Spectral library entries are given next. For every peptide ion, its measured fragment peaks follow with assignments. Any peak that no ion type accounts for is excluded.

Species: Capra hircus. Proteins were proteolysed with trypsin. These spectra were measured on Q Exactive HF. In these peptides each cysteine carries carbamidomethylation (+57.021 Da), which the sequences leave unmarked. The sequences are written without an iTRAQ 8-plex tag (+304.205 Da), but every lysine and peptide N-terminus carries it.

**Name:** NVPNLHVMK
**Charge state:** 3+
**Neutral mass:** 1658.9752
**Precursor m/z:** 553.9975
ProductMz  norm. int. annotation
110.071    100        Imm-H
212.103    13         int(PN)
237.135    5          int(HV)
251.151    3          int(LH)
305.209    5          intact tag
419.252    39         b1
451.314    16         y1
518.320    43         b2
582.355    20         y2
681.419    12         y3
729.415    25         b4
814.506    10         a5
818.486    4          y4
842.502    17         b5
Match confidence: 0.99

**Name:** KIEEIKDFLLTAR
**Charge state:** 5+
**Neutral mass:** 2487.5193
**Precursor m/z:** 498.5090
ProductMz  norm. int. annotation
102.055    14         Imm-E
158.093    12         y1-NH3
175.119    31         y1
229.130    8          y2-NH3
246.157    8          y2
259.094    9          int(EE)
305.209    21         intact tag
347.203    41         y3
369.257    100        b1(2+)
425.799    34         b2(2+)
460.286    63         y4
490.322    35         b3(2+)
548.333    13         int(KD)
552.025    15         b6(3+)
554.843    52         b4(2+)
573.372    31         y5
590.364    68         b7(3+)
675.435    9          int(EIK)
720.442    14         y6
835.477    17         y7
Match confidence: 0.99